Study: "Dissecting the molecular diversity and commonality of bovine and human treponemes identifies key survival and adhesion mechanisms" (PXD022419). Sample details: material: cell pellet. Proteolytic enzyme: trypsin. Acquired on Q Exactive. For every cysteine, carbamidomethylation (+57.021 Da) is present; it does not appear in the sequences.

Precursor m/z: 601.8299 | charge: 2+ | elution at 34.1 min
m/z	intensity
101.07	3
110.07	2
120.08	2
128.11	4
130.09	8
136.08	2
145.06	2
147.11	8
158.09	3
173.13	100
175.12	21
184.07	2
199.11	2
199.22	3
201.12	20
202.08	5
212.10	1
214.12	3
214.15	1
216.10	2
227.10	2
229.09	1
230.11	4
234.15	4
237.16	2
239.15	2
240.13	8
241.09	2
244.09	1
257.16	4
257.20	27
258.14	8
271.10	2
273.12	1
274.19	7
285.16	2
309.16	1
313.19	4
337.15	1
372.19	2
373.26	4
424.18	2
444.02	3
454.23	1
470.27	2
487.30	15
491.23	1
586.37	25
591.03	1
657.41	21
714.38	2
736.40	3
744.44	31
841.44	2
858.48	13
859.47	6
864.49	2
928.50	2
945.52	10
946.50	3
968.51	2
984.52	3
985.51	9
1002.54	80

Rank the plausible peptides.
SLGSNSAVNVVR - 99%

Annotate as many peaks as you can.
{"145.06": "GS internal", "158.09": "y1-17", "173.13": "a2", "175.12": "y1", "184.07": "SN-18 internal", "201.12": "b2", "202.08": "SN internal", "214.12": "VN internal", "240.13": "b3-18", "257.16": "y2-17", "258.14": "b3", "273.12": "NSA internal", "274.19": "y2", "285.16": "AVN internal", "313.19": "VNV internal", "372.19": "LGSN internal", "373.26": "y3", "470.27": "y4-17", "487.30": "y4", "586.37": "y5", "657.41": "y6", "744.44": "y7", "858.48": "y8", "945.52": "y9", "984.52": "y10-18", "985.51": "y10-17", "1002.54": "y10"}

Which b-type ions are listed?
b2 and b3.

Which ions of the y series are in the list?
y1, y2, y3, y4, y5, y6, y7, y8, y9 and y10.

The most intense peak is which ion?
Ion: a2. m/z: 173.13. Corresponds to the first 2 residues (SL), charge 1+, minus CO.

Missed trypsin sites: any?
None.